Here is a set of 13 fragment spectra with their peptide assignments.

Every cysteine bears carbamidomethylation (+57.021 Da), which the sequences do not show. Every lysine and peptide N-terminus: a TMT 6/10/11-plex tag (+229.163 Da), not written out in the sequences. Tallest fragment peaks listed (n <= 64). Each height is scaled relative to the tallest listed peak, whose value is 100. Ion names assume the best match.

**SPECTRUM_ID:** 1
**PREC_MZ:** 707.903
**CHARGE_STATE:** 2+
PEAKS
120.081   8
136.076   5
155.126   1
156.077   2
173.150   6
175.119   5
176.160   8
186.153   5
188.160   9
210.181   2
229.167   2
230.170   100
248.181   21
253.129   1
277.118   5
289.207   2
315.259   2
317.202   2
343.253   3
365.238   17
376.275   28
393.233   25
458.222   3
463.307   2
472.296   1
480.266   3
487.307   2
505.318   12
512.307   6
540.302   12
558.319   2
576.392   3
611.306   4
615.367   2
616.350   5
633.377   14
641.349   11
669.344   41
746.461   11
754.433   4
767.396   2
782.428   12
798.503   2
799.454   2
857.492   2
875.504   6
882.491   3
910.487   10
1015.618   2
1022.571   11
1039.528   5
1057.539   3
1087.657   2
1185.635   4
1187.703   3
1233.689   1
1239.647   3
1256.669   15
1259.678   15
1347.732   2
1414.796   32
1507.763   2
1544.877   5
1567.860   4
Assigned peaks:
376.275	y1 +K
505.318	y2 +E
633.377	y3 +Q
746.461	y4 +I
875.504	y5 +E
1022.571	y6 +F
393.233	b1 +Y
540.302	b2 +F
669.344	b3 +E
782.428	b4 +I
910.487	b5 +Q
1039.528	b6 +E
487.307	y2-H2O
615.367	y3-H2O
616.350	y3-NH3
857.492	y5-H2O
365.238	a1
512.307	a2
641.349	a3
754.433	a4
882.491	a5
1414.796	prec
277.118	FE internal
120.081	immonium F
136.076	immonium Y
230.170	tag ion
Sequences that fit:
- YFEIQEK (99%)
Chemical formula: C61[13C]8H105N11[15N]2O18
Theoretical neutral mass: 1413.7910 Da
Share of listed intensity explained: 71%
Cleavages seen: 6 of 6

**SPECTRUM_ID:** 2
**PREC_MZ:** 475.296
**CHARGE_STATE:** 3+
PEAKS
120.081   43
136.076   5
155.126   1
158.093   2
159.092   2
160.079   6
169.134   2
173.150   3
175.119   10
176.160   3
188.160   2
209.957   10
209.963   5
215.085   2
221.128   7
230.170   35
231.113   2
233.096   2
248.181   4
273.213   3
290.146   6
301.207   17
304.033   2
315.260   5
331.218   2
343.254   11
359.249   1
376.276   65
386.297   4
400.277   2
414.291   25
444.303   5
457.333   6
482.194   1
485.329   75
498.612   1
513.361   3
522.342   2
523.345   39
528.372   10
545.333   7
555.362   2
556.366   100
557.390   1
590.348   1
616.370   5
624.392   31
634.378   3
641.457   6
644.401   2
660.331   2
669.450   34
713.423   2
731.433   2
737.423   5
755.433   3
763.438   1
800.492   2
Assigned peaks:
376.276	y1 +K
523.345	y2 +F
624.392	y3 +T
755.433	y4 +M
301.207	b1 +A
414.291	b2 +L
485.329	b3 +A
556.366	b4 +A
669.450	b5 +I
800.492	b6 +M
359.249	y1-NH3
737.423	y4-H2O
273.213	a1
386.297	a2
457.333	a3
528.372	a4
641.457	a5
215.085	MT-H2O internal
233.096	MT internal
120.081	immonium F
230.170	tag ion
Sequences that fit:
- ALAAIMTFK (99%)
Chemical formula: C61[13C]8H116N12[15N]2O15S
Theoretical neutral mass: 1422.8674 Da
Share of listed intensity explained: 79%
Cleavages seen: 8 of 8

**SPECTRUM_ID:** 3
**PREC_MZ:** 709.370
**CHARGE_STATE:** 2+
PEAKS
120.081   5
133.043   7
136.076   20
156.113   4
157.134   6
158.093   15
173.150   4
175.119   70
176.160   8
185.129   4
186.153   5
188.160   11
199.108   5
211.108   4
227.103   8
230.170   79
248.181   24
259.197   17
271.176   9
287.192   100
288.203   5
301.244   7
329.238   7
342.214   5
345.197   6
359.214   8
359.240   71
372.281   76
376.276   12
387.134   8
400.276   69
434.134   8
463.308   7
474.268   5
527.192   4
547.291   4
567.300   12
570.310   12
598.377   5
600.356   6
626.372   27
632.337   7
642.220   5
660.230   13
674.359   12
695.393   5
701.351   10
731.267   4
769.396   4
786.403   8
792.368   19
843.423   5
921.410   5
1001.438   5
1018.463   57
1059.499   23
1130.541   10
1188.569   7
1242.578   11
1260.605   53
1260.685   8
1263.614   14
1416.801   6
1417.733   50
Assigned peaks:
175.119	y1 +R
288.203	y2 +L
359.240	y3 +A
474.268	y4 +D
632.337	y6 +GT
792.368	y7 +C
921.410	y8 +E
1018.463	y9 +P
287.192	b1 +G
400.276	b2 +I
626.372	b4 +PE
786.403	b5 +C
843.423	b6 +G
1059.499	b8 +TD
1130.541	b9 +A
158.093	y1-NH3
271.176	y2-NH3
342.214	y3-NH3
1001.438	y9-NH3
259.197	a1
372.281	a2
598.377	a4
1417.733	prec
157.134	AL-CO internal
185.129	AL internal
199.108	PE-CO internal
227.103	PE internal
387.134	PEC internal
434.134	CGTD internal
660.230	PECGTD internal
133.043	immonium C(cam)
230.170	tag ion
Sequences that fit:
- GIPECGTDALR (99%)
Chemical formula: C56[13C]4H101N16[15N]O20S
Theoretical neutral mass: 1416.7234 Da
Share of listed intensity explained: 72%
Cleavages seen: 10 of 10

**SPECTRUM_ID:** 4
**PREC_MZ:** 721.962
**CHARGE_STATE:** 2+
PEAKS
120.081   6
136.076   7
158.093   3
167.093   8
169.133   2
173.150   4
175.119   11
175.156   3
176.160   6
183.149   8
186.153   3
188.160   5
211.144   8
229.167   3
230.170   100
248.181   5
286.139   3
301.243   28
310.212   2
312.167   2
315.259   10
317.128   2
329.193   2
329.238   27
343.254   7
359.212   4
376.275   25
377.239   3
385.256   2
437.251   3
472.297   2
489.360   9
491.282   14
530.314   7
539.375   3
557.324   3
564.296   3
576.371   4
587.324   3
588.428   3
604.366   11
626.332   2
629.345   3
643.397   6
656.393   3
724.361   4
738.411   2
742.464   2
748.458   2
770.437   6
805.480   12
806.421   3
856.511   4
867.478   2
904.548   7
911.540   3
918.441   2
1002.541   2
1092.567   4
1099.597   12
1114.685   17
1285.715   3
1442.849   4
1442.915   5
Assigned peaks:
376.275	y1 +K
489.360	y2 +L
588.428	y3 +V
748.458	y4 +C
805.480	y5 +G
904.548	y6 +V
1114.685	y8 +PL
329.238	b1 +V
539.375	b3 +PL
301.243	a1
1442.915	prec
310.212	PLV internal
317.128	VGC internal
626.332	PLVGCV internal
230.170	tag ion
Sequences that fit:
- VPLVGCVLK (99%)
Chemical formula: C61[13C]8H121N13[15N]2O15S
Theoretical neutral mass: 1441.9096 Da
Share of listed intensity explained: 52%
Cleavages seen: 7 of 8

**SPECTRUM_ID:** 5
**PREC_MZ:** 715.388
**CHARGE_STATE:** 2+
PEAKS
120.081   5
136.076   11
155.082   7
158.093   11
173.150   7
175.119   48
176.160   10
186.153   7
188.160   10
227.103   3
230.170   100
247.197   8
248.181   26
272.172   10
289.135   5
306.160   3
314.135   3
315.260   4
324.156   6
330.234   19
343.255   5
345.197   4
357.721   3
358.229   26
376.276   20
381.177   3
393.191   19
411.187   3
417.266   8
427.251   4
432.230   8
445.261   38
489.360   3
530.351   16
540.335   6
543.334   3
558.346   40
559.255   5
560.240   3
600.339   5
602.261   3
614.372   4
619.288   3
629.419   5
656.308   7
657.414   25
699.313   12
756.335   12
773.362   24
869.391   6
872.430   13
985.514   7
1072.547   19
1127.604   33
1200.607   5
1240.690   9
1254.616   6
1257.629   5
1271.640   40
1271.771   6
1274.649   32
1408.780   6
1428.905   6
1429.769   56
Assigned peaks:
175.119	y1 +R
306.160	y2 +M
393.191	y3 +S
619.288	y5 +PE
773.362	y7 +GP
872.430	y8 +V
985.514	y9 +L
1072.547	y10 +S
358.229	b1 +Q
445.261	b2 +S
558.346	b3 +L
657.414	b4 +V
158.093	y1-NH3
289.135	y2-NH3
602.261	y5-NH3
699.313	y6-NH3
756.335	y7-NH3
427.251	b2-H2O
540.335	b3-H2O
330.234	a1
417.266	a2
530.351	a3
629.419	a4
1429.769	prec
155.082	GP internal
227.103	PE internal
314.135	PES internal
324.156	PPE internal
381.177	GPPE internal
411.187	PPES internal
230.170	tag ion
Sequences that fit:
- QSLVGPPESMR (99%)
Chemical formula: C58[13C]4H105N16[15N]O19S
Theoretical neutral mass: 1428.7598 Da
Share of listed intensity explained: 63%
Cleavages seen: 8 of 10

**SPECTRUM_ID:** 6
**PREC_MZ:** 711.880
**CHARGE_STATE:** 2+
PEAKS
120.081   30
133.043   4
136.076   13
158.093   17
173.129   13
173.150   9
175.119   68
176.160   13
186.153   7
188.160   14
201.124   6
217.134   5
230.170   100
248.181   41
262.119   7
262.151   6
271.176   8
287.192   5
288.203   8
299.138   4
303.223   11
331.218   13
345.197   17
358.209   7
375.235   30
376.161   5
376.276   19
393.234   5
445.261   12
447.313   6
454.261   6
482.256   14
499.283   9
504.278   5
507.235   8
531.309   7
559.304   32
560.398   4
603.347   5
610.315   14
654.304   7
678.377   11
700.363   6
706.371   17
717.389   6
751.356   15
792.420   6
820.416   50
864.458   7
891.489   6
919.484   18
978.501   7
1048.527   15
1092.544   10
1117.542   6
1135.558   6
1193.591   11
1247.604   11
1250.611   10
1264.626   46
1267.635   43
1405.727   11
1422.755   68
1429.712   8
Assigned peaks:
175.119	y1 +R
288.203	y2 +L
375.235	y3 +S
504.278	y4 +E
603.347	y5 +V
717.389	y6 +N
864.458	y7 +F
978.501	y8 +N
1092.544	y9 +N
331.218	b1 +T
445.261	b2 +N
559.304	b3 +N
706.371	b4 +F
820.416	b5 +N
919.484	b6 +V
1048.527	b7 +E
1135.558	b8 +S
158.093	y1-NH3
271.176	y2-NH3
358.209	y3-NH3
700.363	y6-NH3
1117.542	b8-H2O
303.223	a1
531.309	a3
678.377	a4
792.420	a5
891.489	a6
1422.755	prec
376.161	NNF internal
120.081	immonium F
230.170	tag ion
Sequences that fit:
- TNNFNVESLR (99%)
Chemical formula: C58[13C]4H100N17[15N]O20
Theoretical neutral mass: 1421.7466 Da
Share of listed intensity explained: 59%
Cleavages seen: 9 of 9

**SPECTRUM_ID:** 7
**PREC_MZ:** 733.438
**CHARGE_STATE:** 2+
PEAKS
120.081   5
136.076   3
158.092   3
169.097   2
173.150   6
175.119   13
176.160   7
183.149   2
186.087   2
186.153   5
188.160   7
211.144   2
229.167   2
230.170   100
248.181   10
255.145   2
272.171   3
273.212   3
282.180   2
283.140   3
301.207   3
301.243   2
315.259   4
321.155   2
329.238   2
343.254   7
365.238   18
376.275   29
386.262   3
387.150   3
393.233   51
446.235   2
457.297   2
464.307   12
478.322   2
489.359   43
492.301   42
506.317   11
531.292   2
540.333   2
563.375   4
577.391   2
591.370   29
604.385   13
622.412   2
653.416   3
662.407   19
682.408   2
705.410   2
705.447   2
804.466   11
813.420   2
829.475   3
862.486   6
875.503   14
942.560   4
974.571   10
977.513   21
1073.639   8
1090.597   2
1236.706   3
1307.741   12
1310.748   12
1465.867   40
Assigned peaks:
376.275	y1 +K
489.359	y2 +I
604.385	y3 +D
804.466	y5 +AE
875.503	y6 +A
974.571	y7 +V
1073.639	y8 +V
393.233	b1 +Y
492.301	b2 +V
591.370	b3 +V
662.407	b4 +A
862.486	b6 +AE
977.513	b7 +D
1090.597	b8 +I
365.238	a1
464.307	a2
563.375	a3
1465.867	prec
387.150	AAED internal
136.076	immonium Y
230.170	tag ion
Sequences that fit:
- YVVAAEDIK (99%)
Chemical formula: C62[13C]8H114N12[15N]2O19
Theoretical neutral mass: 1464.8594 Da
Share of listed intensity explained: 74%
Cleavages seen: 7 of 8

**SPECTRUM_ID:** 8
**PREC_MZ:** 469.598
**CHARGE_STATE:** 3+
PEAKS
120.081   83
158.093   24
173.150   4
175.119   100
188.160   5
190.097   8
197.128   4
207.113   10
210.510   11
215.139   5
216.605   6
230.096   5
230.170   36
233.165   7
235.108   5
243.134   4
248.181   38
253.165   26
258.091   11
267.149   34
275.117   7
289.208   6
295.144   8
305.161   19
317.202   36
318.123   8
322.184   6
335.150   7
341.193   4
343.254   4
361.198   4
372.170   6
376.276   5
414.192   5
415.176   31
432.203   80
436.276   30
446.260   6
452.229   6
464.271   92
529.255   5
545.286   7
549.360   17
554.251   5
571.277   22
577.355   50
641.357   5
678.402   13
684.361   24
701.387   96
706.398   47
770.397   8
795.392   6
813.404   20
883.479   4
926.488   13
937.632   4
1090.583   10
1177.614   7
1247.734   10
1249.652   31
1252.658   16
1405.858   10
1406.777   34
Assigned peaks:
175.119	y1 +R
335.150	y2 +C
432.203	y3 +P
216.605	y3²⁺
701.387	y5 +IR
1090.583	y8 +FLE
317.202	b1 +S
464.271	b2 +F
577.355	b3 +L
706.398	b4 +E
158.093	y1-NH3
318.123	y2-NH3
414.192	y3-H2O
415.176	y3-NH3
571.277	y4-NH3
684.361	y5-NH3
813.404	y6-NH3
926.488	y7-NH3
446.260	b2-H2O
289.208	a1
436.276	a2
549.360	a3
678.402	a4
1406.777	prec
215.139	LE-CO internal
230.096	PC-CO internal
243.134	LE internal
258.091	PC internal
120.081	immonium F
230.170	tag ion
Sequences that fit:
- SFLEIRPCR (99%)
Chemical formula: C59[13C]4H104N17[15N]O16S
Theoretical neutral mass: 1405.7703 Da
Share of listed intensity explained: 73%
Cleavages seen: 7 of 8

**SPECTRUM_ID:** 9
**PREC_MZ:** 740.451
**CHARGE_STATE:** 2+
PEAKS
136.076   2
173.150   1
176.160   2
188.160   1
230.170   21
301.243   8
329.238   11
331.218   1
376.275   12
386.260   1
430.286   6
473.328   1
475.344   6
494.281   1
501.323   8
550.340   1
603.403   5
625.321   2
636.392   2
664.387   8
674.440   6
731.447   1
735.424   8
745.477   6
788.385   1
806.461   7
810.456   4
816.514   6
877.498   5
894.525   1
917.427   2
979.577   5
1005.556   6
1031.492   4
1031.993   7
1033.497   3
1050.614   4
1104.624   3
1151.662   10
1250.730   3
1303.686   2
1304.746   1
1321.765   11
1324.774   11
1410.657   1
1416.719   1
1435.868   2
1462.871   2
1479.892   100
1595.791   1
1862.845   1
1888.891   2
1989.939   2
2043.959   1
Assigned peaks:
376.275	y1 +K
475.344	y2 +V
603.403	y3 +Q
674.440	y4 +A
745.477	y5 +A
816.514	y6 +A
979.577	y7 +Y
1050.614	y8 +A
1151.662	y9 +T
329.238	b1 +V
430.286	b2 +T
501.323	b3 +A
664.387	b4 +Y
735.424	b5 +A
806.461	b6 +A
877.498	b7 +A
1005.556	b8 +Q
1104.624	b9 +V
301.243	a1
473.328	a3
636.392	a4
731.447	prec-H2O²⁺
1479.892	prec
136.076	immonium Y
230.170	tag ion
Sequences that fit:
- VTAYAAAQVK (99%)
Chemical formula: C62[13C]8H116N14[15N]2O18
Theoretical neutral mass: 1478.8863 Da
Share of listed intensity explained: 78%
Cleavages seen: 9 of 9

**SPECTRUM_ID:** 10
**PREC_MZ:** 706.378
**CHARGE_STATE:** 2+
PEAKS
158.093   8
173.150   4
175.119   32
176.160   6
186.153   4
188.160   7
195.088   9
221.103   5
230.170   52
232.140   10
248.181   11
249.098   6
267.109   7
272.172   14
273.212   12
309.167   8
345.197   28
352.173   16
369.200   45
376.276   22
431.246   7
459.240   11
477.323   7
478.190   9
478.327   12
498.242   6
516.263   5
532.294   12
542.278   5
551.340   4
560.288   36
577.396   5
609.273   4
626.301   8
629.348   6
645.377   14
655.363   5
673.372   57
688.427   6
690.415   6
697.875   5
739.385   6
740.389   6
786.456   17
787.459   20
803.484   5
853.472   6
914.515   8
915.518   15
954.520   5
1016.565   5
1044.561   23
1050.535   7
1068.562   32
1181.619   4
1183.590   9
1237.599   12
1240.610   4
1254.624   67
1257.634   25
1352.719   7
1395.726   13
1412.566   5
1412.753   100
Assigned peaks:
175.119	y1 +R
232.140	y2 +G
369.200	y3 +H
498.242	y4 +E
626.301	y5 +Q
739.385	y6 +I
345.197	b1 +D
459.240	b2 +N
560.288	b3 +T
673.372	b4 +L
786.456	b5 +I
914.515	b6 +Q
158.093	y1-NH3
352.173	y3-NH3
609.273	y5-NH3
1050.535	y9-NH3
542.278	b3-H2O
655.363	b4-H2O
431.246	a2
532.294	a3
645.377	a4
230.170	tag ion
Sequences that fit:
- DNTLIQEHGR (99%)
Chemical formula: C56[13C]4H99N18[15N]O20
Theoretical neutral mass: 1410.7418 Da
Share of listed intensity explained: 42%
Cleavages seen: 9 of 9

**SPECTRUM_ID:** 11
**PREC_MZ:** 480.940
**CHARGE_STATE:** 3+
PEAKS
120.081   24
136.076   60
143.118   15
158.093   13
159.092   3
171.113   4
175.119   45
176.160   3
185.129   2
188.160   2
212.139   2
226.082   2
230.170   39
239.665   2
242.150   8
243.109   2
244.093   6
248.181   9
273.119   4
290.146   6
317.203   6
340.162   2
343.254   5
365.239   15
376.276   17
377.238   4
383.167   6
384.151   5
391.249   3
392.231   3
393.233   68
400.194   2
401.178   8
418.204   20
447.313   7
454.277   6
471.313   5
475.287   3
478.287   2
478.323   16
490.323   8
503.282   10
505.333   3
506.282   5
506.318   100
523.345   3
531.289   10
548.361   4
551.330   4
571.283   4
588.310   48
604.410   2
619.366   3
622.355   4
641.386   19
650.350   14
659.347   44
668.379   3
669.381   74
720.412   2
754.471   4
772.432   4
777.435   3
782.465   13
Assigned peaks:
175.119	y1 +R
290.146	y2 +D
418.204	y3 +Q
531.289	y4 +L
588.310	y5 +G
659.347	y6 +A
772.432	y7 +L
393.233	b1 +Y
506.318	b2 +I
669.381	b3 +Y
782.465	b4 +L
158.093	y1-NH3
273.119	y2-NH3
400.194	y3-H2O
401.178	y3-NH3
571.283	y5-NH3
365.239	a1
478.323	a2
641.386	a3
754.471	a4
143.118	GL-CO internal
171.113	GL internal
185.129	LA internal
242.150	LQ internal
244.093	QD internal
136.076	immonium Y
230.170	tag ion
Sequences that fit:
- YIYLAGLQDR (99%)
Chemical formula: C64[13C]4H106N15[15N]O18
Theoretical neutral mass: 1439.7976 Da
Share of listed intensity explained: 77%
Cleavages seen: 9 of 9

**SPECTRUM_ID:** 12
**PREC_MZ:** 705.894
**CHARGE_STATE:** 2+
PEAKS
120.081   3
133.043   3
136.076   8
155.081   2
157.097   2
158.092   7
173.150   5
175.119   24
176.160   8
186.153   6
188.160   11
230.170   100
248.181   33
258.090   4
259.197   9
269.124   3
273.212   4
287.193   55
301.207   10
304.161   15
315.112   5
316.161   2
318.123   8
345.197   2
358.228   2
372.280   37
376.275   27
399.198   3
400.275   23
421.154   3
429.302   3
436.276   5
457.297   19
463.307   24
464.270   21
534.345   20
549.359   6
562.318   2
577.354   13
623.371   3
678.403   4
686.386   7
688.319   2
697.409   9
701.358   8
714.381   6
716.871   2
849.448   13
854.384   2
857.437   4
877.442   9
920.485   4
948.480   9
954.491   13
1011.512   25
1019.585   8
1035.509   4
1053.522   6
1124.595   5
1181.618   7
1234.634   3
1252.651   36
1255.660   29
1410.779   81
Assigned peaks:
376.275	y1 +K
463.307	y2 +S
534.345	y3 +A
697.409	y4 +Y
857.437	y5 +C
954.491	y6 +P
1011.512	y7 +G
1124.595	y8 +I
287.193	b1 +G
400.275	b2 +I
457.297	b3 +G
714.381	b5 +PC
877.442	b6 +Y
948.480	b7 +A
1035.509	b8 +S
259.197	a1
372.280	a2
429.302	a3
686.386	a5
849.448	a6
920.485	a7
1410.779	prec
315.112	GPC internal
421.154	PCY internal
133.043	immonium C(cam)
136.076	immonium Y
230.170	tag ion
Sequences that fit:
- GIGPCYASK (99%)
Chemical formula: C57[13C]8H105N13[15N]2O17S
Theoretical neutral mass: 1409.7743 Da
Share of listed intensity explained: 63%
Cleavages seen: 8 of 8

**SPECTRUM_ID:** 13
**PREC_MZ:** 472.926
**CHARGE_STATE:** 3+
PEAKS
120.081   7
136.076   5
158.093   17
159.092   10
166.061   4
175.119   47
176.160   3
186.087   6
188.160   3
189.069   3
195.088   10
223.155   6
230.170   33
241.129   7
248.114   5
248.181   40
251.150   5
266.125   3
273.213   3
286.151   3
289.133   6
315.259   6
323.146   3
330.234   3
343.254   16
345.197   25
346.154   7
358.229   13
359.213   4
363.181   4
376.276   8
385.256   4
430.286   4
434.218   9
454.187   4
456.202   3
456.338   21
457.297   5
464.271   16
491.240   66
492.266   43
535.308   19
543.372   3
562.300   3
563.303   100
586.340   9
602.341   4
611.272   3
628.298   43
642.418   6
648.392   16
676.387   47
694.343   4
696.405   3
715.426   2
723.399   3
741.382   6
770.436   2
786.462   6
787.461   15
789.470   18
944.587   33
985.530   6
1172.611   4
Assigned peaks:
175.119	y1 +R
363.181	y3 +GM
434.218	y4 +A
491.240	y5 +G
628.298	y6 +H
741.382	y7 +L
345.197	b1 +D
492.266	b2 +F
563.303	b3 +A
676.387	b4 +L
789.470	b5 +L
158.093	y1-NH3
289.133	y2-NH3
346.154	y3-NH3
611.272	y6-NH3
464.271	a2
535.308	a3
648.392	a4
186.087	GAG internal
189.069	GM internal
195.088	HG internal
223.155	LH-CO internal
251.150	LH internal
266.125	HGA internal
323.146	HGAG internal
120.081	immonium F
230.170	tag ion
Sequences that fit:
- DFALLHGAGMR (99%)
Chemical formula: C60[13C]4H102N17[15N]O16S
Theoretical neutral mass: 1415.7546 Da
Share of listed intensity explained: 67%
Cleavages seen: 9 of 10

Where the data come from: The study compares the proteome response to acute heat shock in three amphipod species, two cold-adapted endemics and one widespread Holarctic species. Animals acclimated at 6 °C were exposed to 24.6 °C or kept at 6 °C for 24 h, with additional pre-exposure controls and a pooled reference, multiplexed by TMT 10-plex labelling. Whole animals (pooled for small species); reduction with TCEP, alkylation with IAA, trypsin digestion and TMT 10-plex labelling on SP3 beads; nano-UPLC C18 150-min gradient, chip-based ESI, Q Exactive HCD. Experimental condition: organism: Eulimnogammarus cyaneus; material: whole body; mixed conditions: heat shock (24.6 °C, 24 h), control 6 °C before and after exposition, pooled reference. The protease here was trypsin. Which instrument? Q Exactive. Fragment peaks have been charge-reduced to 1+ wherever their charge could be determined.